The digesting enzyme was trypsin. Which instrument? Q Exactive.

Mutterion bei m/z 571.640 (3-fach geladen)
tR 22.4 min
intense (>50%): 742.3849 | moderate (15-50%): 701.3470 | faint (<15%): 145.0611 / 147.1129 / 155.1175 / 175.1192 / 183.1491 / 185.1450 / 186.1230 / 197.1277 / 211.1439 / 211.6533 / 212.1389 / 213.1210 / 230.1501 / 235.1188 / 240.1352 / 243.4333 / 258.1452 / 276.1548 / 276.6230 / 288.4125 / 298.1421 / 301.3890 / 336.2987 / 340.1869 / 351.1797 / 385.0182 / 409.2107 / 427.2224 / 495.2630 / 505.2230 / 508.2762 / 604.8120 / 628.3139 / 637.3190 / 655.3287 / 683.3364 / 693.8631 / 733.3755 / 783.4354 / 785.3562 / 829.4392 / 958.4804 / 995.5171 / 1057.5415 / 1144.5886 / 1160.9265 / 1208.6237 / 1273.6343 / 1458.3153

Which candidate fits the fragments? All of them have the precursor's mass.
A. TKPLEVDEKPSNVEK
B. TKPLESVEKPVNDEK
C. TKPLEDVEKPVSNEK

Answer: B
Number of matched b and y ions: 9 for A, 14 for B and 9 for C.

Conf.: very high
Fragment ions: y1 = 147.1129, int. PL-CO = 183.1491, int. PV = 197.1277, int. PL = 211.1439, b2-H2O = 212.1389, b2-NH3 = 213.1210, b2 = 230.1501, y2-H2O = 258.1452, y2 = 276.1548, int. PLE = 340.1869, y6²⁺ = 351.1797, int. PLES = 427.2224, y13³⁺ = 495.2630, y4 = 505.2230, y11-H2O²⁺ = 628.3139, y11²⁺ = 637.3190, int. PLESVE = 655.3287, y6-H2O = 683.3364, y12²⁺ = 693.8631, y6 = 701.3470, y13-H2O²⁺ = 733.3755, y13²⁺ = 742.3849, y7 = 829.4392, y8 = 958.4804, y9 = 1057.5415, y10 = 1144.5886, y11 = 1273.6343